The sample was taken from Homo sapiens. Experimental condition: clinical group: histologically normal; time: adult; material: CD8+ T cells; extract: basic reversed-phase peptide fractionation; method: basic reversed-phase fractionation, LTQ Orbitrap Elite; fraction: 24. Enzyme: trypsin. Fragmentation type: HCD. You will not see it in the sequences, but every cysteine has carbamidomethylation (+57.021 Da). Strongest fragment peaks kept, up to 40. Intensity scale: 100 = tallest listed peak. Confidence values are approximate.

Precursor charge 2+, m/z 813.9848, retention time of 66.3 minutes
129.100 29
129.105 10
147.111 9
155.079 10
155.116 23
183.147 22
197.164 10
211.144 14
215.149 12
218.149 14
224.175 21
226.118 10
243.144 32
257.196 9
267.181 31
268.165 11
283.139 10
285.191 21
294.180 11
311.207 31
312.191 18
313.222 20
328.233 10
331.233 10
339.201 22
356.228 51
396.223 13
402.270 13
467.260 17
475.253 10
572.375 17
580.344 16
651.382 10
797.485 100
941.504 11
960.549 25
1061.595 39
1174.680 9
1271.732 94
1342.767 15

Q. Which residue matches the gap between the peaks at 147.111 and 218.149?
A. The observed gap, 71.038, agrees with the residue mass of alanine (A), 71.037.

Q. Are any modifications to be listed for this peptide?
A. Yes: carbamylation on the N-terminus.

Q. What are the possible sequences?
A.
1) (+43.01)-KLAPITYPQGLALAK, 0.99

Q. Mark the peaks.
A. [(129.100, "y1-H2O"), (147.111, "y1"), (183.147, "int(PI-CO)"), (211.144, "int(PI)"), (218.149, "y2"), (226.118, "int(PQ)"), (257.196, "a2"), (267.181, "b2-H2O"), (268.165, "b2-NH3"), (283.139, "int(PQG)"), (285.191, "b2"), (294.180, "int(PIT-H2O)"), (312.191, "int(PIT)"), (313.222, "y3-H2O"), (328.233, "a3"), (331.233, "y3"), (339.201, "b3-NH3"), (356.228, "b3"), (396.223, "int(PQGL)"), (402.270, "y4"), (467.260, "int(PQGLA)"), (475.253, "int(PITY)"), (572.375, "y6"), (580.344, "int(PQGLAL)"), (797.485, "y8"), (960.549, "y9"), (1061.595, "y10"), (1174.680, "y11"), (1271.732, "y12"), (1342.767, "y13")]